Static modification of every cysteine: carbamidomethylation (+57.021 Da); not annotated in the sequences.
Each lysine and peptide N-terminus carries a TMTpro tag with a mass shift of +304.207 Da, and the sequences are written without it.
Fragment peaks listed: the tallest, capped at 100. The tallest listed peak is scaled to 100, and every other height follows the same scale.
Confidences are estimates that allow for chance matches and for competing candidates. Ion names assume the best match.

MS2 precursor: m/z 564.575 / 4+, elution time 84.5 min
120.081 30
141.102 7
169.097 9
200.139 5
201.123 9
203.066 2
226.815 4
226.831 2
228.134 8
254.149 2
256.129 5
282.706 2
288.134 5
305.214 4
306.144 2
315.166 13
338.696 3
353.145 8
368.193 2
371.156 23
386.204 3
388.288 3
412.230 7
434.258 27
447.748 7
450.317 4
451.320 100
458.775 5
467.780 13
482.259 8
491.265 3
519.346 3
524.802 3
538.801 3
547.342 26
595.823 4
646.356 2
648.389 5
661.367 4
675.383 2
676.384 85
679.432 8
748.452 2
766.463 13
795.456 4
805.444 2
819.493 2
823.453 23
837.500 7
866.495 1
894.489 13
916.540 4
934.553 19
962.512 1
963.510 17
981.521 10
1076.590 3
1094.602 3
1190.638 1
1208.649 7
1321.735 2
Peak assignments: 451.320 y1 | 282.706 y2^2+ | 679.432 y3 | 766.463 y4 | 837.500 y5 | 934.553 y6 | 467.780 y6^2+ | 434.258 b1 | 547.342 b2 | 676.384 b3 | 823.453 b4 | 894.489 b5 | 981.521 b6 | 1094.602 b7 | 1208.649 b8 | 1321.735 b9 | 748.452 y4-H2O | 819.493 y5-H2O | 916.540 y6-H2O | 458.775 y6-H2O^2+ | 805.444 b4-H2O | 963.510 b6-H2O | 1076.590 b7-H2O | 1190.638 b8-H2O | 519.346 a2 | 648.389 a3 | 795.456 a4 | 866.495 a5 | 141.102 internal-PA-CO | 169.097 internal-PA | 200.139 internal-LN-CO | 201.123 internal-SL | 203.066 internal-SD | 228.134 internal-LN | 256.129 internal-PAS | 288.134 internal-FAS-H2O | 306.144 internal-FAS | 315.166 internal-SLN | 371.156 internal-PASD | 386.204 internal-ASLN | 120.081 imm. F | 305.214 whole tag
Plausible peptides: {"EIEFASLNIPASDIK": 0.99}
Molecular formula: C90[13C]14H169N19[15N]4O31 | Calculated monoisotopic mass: 2254.2706 Da | Backbone bonds with an ion: 14 of 14 | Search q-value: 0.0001 | Observed mass: 2254.271 Da | Order not fixed by the main ion series: none

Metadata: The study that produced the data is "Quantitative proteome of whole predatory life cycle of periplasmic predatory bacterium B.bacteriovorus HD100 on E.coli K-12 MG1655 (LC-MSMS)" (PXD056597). The material is from Bdellovibrio bacteriovorus HD100. Protease: trypsin. What were the spectra measured on? Orbitrap Fusion Lumos.